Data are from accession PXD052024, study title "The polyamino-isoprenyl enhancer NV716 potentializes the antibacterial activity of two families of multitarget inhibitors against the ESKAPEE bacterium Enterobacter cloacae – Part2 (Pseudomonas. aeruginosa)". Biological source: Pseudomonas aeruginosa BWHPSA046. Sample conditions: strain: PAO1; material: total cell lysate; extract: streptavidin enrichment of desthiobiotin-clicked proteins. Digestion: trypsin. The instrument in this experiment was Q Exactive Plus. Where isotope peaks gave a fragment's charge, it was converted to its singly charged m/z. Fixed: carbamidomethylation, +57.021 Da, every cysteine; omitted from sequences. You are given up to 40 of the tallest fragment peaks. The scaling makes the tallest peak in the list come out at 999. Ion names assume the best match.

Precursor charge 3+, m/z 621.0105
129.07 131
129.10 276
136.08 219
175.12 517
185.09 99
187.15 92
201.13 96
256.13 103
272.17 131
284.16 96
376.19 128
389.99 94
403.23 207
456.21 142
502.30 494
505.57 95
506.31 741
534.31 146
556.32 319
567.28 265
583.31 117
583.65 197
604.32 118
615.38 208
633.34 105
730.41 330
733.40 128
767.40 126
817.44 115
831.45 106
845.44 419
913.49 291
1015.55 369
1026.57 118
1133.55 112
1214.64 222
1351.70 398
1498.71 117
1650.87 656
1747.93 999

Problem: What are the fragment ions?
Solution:
175.12,y1
185.09,int(PS)
284.16,int(PSV)
403.23,y3
502.30,y4
534.31,int(PSVLH)
583.31,y16^3+
583.65,y16^3+ isotope
615.38,y5
730.41,y6
817.44,y15-NH3^2+
845.44,y7
1015.55,y9
1214.64,y11
1351.70,y12
1650.87,y15
1747.93,y16

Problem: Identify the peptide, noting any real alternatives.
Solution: IPSVLHAQGLDDIVVER
Match probability: 0.99